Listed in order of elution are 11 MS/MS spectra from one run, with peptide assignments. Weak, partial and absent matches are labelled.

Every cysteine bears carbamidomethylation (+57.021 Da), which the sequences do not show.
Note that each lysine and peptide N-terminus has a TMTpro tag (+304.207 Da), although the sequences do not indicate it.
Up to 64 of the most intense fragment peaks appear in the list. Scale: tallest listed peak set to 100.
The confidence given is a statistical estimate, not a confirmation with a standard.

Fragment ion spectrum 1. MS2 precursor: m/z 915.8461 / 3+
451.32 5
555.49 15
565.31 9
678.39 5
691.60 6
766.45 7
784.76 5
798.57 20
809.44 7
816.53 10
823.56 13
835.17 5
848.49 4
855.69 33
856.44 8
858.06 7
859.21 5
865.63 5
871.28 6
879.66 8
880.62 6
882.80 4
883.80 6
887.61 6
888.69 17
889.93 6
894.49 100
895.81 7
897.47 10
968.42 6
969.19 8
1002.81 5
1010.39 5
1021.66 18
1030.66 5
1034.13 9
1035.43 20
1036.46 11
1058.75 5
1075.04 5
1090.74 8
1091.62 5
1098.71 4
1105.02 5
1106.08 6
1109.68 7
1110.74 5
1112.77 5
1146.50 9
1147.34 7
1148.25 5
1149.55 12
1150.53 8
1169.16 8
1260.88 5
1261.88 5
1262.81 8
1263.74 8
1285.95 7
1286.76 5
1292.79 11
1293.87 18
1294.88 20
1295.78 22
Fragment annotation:
| m/z | ion |
|---|---|
| 451.32 | y1 |
| 555.49 | b4++ |
| 565.31 | y2 |
| 678.39 | y3 |
| 798.57 | b8++ |
| 809.44 | y4 |
| 855.69 | b9++ |
| 969.19 | b11++ |
| 1035.43 | y6 or y12++ |
| 1109.68 | b4 |
| 1110.74 | b4 iso1 |
Sequence: MQLKPM[Oxidation]EIN[Deamidated]PEMLNK [0.85]; or something unlisted [0.15]

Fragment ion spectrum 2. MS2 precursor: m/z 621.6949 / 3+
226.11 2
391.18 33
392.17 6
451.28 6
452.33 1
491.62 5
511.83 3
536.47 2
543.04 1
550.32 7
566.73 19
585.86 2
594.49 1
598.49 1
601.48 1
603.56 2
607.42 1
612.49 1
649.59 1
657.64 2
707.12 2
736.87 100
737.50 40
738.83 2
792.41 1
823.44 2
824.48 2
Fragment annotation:
| m/z | ion |
|---|---|
| 391.18 | y4 |
| 392.17 | y4 iso1 |
| 511.83 | b6-H2O++ |
| 566.73 | b10+++ or b2 |
| 736.87 | b7++ |
Sequence: TCLITFKPGAF [0.55]; or something unlisted [0.45]

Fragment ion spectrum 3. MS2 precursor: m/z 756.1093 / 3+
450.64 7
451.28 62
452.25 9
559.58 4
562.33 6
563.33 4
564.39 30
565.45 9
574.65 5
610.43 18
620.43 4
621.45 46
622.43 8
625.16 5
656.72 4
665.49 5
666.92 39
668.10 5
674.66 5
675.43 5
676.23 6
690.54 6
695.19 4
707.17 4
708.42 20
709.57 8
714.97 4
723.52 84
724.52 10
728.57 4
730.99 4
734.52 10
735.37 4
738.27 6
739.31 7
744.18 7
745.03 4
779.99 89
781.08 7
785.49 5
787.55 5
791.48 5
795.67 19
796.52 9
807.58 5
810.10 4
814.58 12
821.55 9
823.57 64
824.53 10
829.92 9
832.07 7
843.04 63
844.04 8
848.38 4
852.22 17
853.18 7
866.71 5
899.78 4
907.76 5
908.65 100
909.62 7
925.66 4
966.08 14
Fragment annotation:
| m/z | ion |
|---|---|
| 451.28 | y1 |
| 452.25 | y1 iso1 |
| 564.39 | y2 |
| 565.45 | y2 iso1 |
| 610.43 | b10++ |
| 621.45 | y3 |
| 622.43 | y3 iso1 |
| 666.92 | b11++ |
| 708.42 | y4 |
| 709.57 | y4 iso1 |
| 723.52 | b12++ |
| 779.99 | b13++ |
| 814.58 | b14-H2O++ |
| 821.55 | y5 |
| 823.57 | b14++ |
| 843.04 | b15-H2O++ |
| 852.22 | b15++ |
| 908.65 | b16++ |
Sequence: SSPNACGGIALILSGLK [0.90]

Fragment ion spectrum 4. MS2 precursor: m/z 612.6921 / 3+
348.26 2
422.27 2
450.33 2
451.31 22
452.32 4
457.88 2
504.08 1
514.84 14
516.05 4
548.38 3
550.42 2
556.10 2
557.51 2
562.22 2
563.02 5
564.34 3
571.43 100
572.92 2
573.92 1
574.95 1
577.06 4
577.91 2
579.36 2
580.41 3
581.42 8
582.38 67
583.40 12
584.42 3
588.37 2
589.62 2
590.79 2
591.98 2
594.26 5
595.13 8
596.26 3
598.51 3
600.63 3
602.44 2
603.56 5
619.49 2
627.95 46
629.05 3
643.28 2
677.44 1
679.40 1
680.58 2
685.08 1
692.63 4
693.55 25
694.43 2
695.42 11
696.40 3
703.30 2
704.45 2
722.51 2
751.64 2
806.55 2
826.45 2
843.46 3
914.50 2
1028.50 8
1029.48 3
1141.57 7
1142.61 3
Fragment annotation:
| m/z | ion |
|---|---|
| 451.31 | y1 |
| 452.32 | y1 iso1 |
| 514.84 | b6++ |
| 581.42 | b2 |
| 582.38 | y2 |
| 583.40 | y2 iso1 |
| 627.95 | b8++ |
| 693.55 | b9++ |
| 695.42 | y3 |
| 696.40 | b3 |
| 843.46 | b4 |
| 914.50 | b5 |
| 1028.50 | b6 |
| 1029.48 | b6 iso1 |
| 1141.57 | b7 |
| 1142.61 | b7 iso1 |
Sequence: YLN[Deamidated]FANLIMK [0.98]

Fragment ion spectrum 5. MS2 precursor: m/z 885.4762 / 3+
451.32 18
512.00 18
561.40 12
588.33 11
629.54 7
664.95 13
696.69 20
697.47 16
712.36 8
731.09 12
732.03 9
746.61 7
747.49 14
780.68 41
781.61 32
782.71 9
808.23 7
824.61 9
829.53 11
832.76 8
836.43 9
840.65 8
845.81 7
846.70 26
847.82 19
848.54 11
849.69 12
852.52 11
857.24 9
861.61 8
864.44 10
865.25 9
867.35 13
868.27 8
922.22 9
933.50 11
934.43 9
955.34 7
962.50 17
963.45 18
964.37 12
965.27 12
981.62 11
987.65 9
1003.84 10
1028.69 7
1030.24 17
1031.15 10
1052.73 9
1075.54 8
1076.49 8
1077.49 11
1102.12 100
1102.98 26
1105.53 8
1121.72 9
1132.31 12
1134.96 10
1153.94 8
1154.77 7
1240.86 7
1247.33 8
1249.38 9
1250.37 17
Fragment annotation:
| m/z | ion |
|---|---|
| 451.32 | y1 |
| 588.33 | y2 |
| 629.54 | b8++ |
| 664.95 | b9++ |
| 747.49 | b4 |
| 829.53 | y4 |
| 933.50 | b5 |
| 1102.12 | b15++ |
Sequence: SPEEWPNLAYWFIQHK with an M+1 precursor [0.55]; or something unlisted [0.45]

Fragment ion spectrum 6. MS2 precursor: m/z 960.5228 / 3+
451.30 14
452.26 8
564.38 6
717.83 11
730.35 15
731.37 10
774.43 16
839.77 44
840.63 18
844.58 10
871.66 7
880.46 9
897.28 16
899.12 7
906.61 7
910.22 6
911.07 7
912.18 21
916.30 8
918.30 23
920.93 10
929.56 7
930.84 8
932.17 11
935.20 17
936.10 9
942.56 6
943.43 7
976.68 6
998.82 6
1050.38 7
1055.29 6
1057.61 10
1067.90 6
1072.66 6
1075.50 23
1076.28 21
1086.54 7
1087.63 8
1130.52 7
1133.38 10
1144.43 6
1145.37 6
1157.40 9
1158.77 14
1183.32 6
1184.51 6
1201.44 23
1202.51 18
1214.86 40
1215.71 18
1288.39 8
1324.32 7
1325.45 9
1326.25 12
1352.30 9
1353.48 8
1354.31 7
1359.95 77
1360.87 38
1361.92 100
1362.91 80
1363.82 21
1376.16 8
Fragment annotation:
| m/z | ion |
|---|---|
| 451.30 | y1 |
| 564.38 | y2 |
| 717.83 | y9++ |
| 730.35 | b3 |
| 774.43 | y4 |
| 839.77 | y11++ |
| 844.58 | b4 |
| 897.28 | y12++ |
| 942.56 | y5-H2O |
| 1057.61 | y6 |
| 1075.50 | y15++ |
| 1086.54 | b6 |
| 1184.51 | b7-NH3 |
| 1201.44 | b7 |
| 1202.51 | b7 iso1 |
| 1214.86 | b17++ |
Sequence: FYDNIEDMIGYRPWPLIK with an M+1 precursor [0.99]

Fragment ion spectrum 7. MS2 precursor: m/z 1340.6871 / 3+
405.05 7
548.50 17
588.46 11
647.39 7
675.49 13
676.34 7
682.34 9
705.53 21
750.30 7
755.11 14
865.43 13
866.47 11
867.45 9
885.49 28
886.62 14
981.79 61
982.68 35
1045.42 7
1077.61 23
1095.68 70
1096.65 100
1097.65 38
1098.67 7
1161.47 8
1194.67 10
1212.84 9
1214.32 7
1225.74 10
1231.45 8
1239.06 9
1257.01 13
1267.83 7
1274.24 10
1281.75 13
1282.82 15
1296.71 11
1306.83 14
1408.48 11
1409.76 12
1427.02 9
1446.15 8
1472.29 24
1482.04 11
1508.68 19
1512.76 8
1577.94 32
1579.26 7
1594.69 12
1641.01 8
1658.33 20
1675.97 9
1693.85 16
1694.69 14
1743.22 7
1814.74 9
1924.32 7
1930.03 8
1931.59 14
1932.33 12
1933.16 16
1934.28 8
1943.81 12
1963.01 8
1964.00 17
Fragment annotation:
| m/z | ion |
|---|---|
| 548.50 | y7++ |
| 588.46 | y2 |
| 675.49 | y3 |
| 676.34 | y3 iso1 |
| 705.53 | b4 |
| 865.43 | b5 |
| 885.49 | y5 |
| 886.62 | y5 iso1 |
| 981.79 | y14++ |
| 1077.61 | b7 or b17++ |
| 1095.68 | y7 |
| 1194.67 | y8 |
| 1212.84 | y18++ |
| 1231.45 | b19++ |
| 1281.75 | y9 |
| 1296.71 | y20-H2O++ |
| 1408.48 | b10 |
| 1594.69 | b12 |
| 1693.85 | b13 |
| 1694.69 | b13 iso1 |
Sequence: STLVCPDCGNVSVTFDPFCYLSVPLPISHK with an M+2 precursor [0.65]; or STLVCPDCGN[Deamidated]VSVTFDPFCYLSVPLPISHK with an M+1 precursor [0.25]

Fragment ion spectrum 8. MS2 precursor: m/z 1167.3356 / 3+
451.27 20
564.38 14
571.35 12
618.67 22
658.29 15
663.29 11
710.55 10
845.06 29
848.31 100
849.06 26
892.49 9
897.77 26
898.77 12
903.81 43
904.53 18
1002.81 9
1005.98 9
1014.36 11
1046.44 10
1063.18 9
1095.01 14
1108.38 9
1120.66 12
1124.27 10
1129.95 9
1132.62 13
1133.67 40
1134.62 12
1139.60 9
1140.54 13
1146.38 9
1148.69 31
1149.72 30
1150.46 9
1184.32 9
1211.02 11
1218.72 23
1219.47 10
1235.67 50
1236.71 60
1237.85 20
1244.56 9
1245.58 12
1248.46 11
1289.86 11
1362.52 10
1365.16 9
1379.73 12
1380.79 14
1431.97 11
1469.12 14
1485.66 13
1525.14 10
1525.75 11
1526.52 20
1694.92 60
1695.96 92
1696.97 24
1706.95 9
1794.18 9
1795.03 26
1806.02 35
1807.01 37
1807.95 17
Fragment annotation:
| m/z | ion |
|---|---|
| 451.27 | y1 |
| 564.38 | y2 |
| 663.29 | y3 or b3-H2O |
| 710.55 | b10++ |
| 845.06 | b13-H2O++ |
| 848.31 | y13++ |
| 892.49 | y5 |
| 897.77 | y14++ |
| 903.81 | b14++ |
| 904.53 | b5-H2O |
| 1120.66 | a7 |
| 1124.27 | y19-H2O++ |
| 1148.69 | b7 |
| 1218.72 | b8-NH3 |
| 1235.67 | b8 |
| 1248.46 | b21++ |
| 1289.86 | y22++ |
| 1379.73 | y10 |
| 1694.92 | y13 |
| 1706.95 | b13 |
| 1806.02 | b14 |
| 1807.01 | b14 iso1 |
Sequence: TFQLQLLSPSSSIVPAFN[Deamidated]TGTITQVIK [0.85]; or something unlisted [0.15]

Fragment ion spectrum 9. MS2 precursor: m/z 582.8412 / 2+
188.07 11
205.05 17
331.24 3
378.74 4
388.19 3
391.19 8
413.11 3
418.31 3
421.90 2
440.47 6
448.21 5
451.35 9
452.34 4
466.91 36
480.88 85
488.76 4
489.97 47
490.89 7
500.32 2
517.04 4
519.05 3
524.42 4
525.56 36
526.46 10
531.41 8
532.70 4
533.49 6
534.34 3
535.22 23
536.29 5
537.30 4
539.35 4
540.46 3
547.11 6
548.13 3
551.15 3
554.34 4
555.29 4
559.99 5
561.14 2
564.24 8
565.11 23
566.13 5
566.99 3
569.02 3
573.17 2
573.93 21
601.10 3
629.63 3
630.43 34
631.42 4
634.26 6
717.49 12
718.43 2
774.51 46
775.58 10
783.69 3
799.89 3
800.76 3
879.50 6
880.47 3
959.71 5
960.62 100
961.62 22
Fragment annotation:
| m/z | ion |
|---|---|
| 188.07 | y1-NH3 |
| 205.05 | y1 |
| 391.19 | y2 |
| 418.31 | b1 |
| 448.21 | y3 |
| 531.41 | b2 |
| 535.22 | y4 |
| 536.29 | y4 iso1 |
| 573.93 | p-H2O++ |
| 630.43 | b3 |
| 631.42 | b3 iso1 |
| 634.26 | y5 |
| 717.49 | b4 |
| 718.43 | b4 iso1 |
| 774.51 | b5 |
| 775.58 | b5 iso1 |
| 960.62 | b6 |
| 961.62 | b6 iso1 |
Sequence: LLVSGWW [0.99]

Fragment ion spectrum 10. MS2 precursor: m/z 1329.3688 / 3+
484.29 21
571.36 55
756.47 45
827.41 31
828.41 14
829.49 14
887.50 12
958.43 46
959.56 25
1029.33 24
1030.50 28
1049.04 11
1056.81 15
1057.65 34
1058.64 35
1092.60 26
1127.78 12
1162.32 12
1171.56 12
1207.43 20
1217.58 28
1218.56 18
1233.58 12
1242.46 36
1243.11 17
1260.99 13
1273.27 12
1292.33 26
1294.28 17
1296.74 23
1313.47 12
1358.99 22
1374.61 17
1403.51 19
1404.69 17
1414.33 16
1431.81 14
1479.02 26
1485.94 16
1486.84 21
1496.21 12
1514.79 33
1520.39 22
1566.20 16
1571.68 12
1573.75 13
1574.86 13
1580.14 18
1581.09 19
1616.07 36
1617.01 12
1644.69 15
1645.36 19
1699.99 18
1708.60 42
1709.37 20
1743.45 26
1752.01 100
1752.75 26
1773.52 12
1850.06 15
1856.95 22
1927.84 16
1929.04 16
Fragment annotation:
| m/z | ion |
|---|---|
| 484.29 | y4 |
| 571.36 | y5 |
| 756.47 | y7 |
| 827.41 | y8 |
| 828.41 | y8 iso1 |
| 958.43 | y9 |
| 1058.64 | b8 |
| 1092.60 | b20++ |
| 1171.56 | b22++ |
| 1207.43 | b23++ or y26++ |
| 1217.58 | y12 |
| 1218.56 | y12 iso1 |
| 1242.46 | b24++ |
| 1292.33 | b25++ |
| 1486.84 | b12 |
| 1573.75 | y16 |
| 1574.86 | y16 iso1 |
| 1616.07 | b32++ |
| 1644.69 | y17 or b33++ |
| 1708.60 | b34++ |
| 1752.01 | b35++ |
| 1850.06 | b37++ |
| 1856.95 | y20-NH3 |
Sequence: AQAALQ[Deamidated]AVNSVQSGNLALAASAAAVDAGMAMAGQSPVLR [0.25]; or AQAALQAVN[Deamidated]SVQSGNLALAASAAAVDAGMAMAGQSPVLR [0.20]; or AQ[Deamidated]AALQAVNSVQSGNLALAASAAAVDAGMAMAGQSPVLR [0.20]; or AQAALQAVNSVQSGN[Deamidated]LALAASAAAVDAGMAMAGQSPVLR [0.10]; or something unlisted [0.25]

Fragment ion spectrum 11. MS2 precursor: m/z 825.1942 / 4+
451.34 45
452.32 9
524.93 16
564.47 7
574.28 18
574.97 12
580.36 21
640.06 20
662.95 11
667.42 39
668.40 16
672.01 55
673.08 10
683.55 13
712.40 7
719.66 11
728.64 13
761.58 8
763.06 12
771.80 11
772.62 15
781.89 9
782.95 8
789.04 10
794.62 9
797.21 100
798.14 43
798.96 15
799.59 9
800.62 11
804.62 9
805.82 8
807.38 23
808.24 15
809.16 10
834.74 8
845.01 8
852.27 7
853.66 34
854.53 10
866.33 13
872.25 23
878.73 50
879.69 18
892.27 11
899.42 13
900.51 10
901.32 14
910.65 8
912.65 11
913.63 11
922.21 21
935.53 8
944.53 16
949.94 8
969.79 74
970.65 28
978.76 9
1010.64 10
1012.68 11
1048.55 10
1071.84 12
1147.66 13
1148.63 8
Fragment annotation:
| m/z | ion |
|---|---|
| 451.34 | y1 |
| 452.32 | y1 iso1 |
| 580.36 | y2 |
| 667.42 | y3 |
| 668.40 | y3 iso1 |
| 672.01 | y10++ |
| 797.21 | b12++ |
| 853.66 | y13++ |
| 878.73 | b13++ |
| 899.42 | y5 |
| 922.21 | b14++ |
| 935.53 | b6 |
| 969.79 | b15-H2O++ |
| 978.76 | b15++ |
| 1010.64 | y16++ |
| 1012.68 | y6 |
| 1048.55 | b7 |
| 1071.84 | b17++ |
| 1147.66 | b8 |
| 1148.63 | b8 iso1 |
Sequence: TTSDLLLVMSNLYSLN[Deamidated]AGSLTMSEK [0.75]; or TTSDLLLVMSN[Deamidated]LYSLNAGSLTMSEK [0.15]

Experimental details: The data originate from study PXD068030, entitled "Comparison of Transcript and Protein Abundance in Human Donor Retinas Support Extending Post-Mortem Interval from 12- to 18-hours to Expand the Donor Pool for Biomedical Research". The sample originates from Homo sapiens. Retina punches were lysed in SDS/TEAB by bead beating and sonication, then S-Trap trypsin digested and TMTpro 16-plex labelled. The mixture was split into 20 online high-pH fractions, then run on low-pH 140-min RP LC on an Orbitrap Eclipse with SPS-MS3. Sample details: material: retina (macular punch inferior to fovea); mixed in multiplex: post-mortem interval 12 h and 18 h, 7 donors; fraction: high pH fraction 35% acetonitrile. Proteins were subjected to digestion with trypsin. Data were collected with CID fragmentation on Orbitrap Eclipse. Fragments were measured at unit resolution, so match them within 0.5 m/z.